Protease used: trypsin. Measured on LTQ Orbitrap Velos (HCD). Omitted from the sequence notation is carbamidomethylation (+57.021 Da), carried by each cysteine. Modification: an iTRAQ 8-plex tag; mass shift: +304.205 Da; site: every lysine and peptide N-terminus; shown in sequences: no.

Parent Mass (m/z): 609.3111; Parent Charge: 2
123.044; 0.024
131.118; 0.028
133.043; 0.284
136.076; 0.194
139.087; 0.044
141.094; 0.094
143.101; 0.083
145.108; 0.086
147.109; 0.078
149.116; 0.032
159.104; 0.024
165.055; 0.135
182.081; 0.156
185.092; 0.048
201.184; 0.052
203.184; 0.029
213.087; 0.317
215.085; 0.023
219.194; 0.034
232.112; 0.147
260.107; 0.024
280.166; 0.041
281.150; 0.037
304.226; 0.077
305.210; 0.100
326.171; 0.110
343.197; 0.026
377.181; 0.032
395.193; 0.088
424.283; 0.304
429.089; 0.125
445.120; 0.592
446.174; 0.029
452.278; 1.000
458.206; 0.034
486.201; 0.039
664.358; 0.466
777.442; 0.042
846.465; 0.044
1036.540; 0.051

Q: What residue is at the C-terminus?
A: That is tyrosine (Y).

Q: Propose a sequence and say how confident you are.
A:
#1 FPDLCVY: almost certain

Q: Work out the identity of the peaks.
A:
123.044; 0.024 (unknown)
131.118; 0.028 (unknown)
133.043; 0.284 (imm(C(cam)))
136.076; 0.194 (imm(Y))
139.087; 0.044 (unknown)
141.094; 0.094 (unknown)
143.101; 0.083 (unknown)
145.108; 0.086 (unknown)
147.109; 0.078 (unknown)
149.116; 0.032 (unknown)
159.104; 0.024 (unknown)
165.055; 0.135 (unknown)
182.081; 0.156 (y1)
185.092; 0.048 (int PD-CO)
201.184; 0.052 (unknown)
203.184; 0.029 (unknown)
213.087; 0.317 (int PD)
215.085; 0.023 (unknown)
219.194; 0.034 (unknown)
232.112; 0.147 (int CV-CO)
260.107; 0.024 (int CV)
280.166; 0.041 (unknown)
281.150; 0.037 (y2)
304.226; 0.077 (unknown)
305.210; 0.100 (intact tag)
326.171; 0.110 (int PDL)
343.197; 0.026 (unknown)
377.181; 0.032 (unknown)
395.193; 0.088 (unknown)
424.283; 0.304 (a1)
429.089; 0.125 (unknown)
445.120; 0.592 (unknown)
446.174; 0.029 (unknown)
452.278; 1.000 (b1)
458.206; 0.034 (unknown)
486.201; 0.039 (int PDLC)
664.358; 0.466 (b3)
777.442; 0.042 (b4)
846.465; 0.044 (unknown)
1036.540; 0.051 (b6)

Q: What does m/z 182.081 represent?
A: The signal at m/z 182.081 corresponds to y1, namely the last residue (Y), charge 1+.

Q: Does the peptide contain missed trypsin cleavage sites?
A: None present.

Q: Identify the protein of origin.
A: EFR3 homolog A (Efr3a, A0ABK0LXL3, Rattus norvegicus), residues 840 to 846; the same sequence is also encoded elsewhere (other genes: 1).